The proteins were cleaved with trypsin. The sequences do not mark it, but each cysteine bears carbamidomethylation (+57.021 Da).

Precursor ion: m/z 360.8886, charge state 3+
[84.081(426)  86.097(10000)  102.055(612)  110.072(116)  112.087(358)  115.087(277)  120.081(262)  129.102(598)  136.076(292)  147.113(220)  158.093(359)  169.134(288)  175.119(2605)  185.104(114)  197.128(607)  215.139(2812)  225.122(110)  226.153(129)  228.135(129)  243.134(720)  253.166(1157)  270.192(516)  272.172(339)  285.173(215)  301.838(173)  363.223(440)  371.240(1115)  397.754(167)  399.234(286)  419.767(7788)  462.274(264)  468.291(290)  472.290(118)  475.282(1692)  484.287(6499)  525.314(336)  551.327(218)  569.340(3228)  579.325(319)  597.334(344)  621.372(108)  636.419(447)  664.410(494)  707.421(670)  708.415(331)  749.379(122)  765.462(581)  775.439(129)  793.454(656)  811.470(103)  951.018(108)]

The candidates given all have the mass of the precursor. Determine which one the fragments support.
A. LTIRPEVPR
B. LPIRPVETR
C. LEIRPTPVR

C, peptide LEIRPTPVR. The number of matched b and y ions is 6 for A, 2 for B and 9 for C.

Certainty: 99%
Identified fragments:
ion	m/z
y1	175.119
y3	371.240
y4	472.290
y5	569.340
y5++	285.173
y6++	363.223
y7++	419.767
y8++	484.287
b2	243.134
y1-NH3	158.093
y4-NH3++	228.135
y5-H2O	551.327
y6-NH3	708.415
y8-H2O++	475.282
b2-H2O	225.122
a2	215.139
int. PV-CO	169.134
int. PV	197.128
int. IR	270.192
int. EIR	399.234
int. IRPT	468.291
imm(L/I)	86.097
imm(E)	102.055
imm(R-NH3)	112.087